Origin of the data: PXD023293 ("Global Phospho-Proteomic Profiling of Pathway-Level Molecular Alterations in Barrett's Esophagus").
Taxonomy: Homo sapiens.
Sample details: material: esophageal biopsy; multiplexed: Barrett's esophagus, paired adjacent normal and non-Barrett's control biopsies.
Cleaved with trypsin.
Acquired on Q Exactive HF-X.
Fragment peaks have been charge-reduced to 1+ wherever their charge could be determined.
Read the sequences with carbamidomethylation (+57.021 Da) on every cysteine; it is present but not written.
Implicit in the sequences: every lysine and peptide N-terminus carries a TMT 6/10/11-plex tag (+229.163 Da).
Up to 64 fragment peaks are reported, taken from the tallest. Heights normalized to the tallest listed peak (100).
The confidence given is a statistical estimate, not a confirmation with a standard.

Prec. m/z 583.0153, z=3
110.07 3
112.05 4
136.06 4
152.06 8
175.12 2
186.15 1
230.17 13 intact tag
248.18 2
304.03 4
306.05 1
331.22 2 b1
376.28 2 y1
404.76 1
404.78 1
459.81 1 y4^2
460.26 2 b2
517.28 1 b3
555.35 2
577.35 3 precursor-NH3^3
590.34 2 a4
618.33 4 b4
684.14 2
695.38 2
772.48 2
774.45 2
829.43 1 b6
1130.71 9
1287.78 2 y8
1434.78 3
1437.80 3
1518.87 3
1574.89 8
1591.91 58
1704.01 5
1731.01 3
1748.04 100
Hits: {"TEGTPNQGKK": "90%"}
Mods: only the fixed ones
Molecular formula: C67[13C]12H134N17[15N]3O23
Theoretical neutral mass: 1746.0244 Da
Bonds covered: 6 of 9
Protein match: Ribosome-binding protein 1 (RRBP1, Q9P2E9)
Residues: 232-241
Neutral mass: 1746.024 Da
Residues the ladder does not order: P5-N6, Q7-K9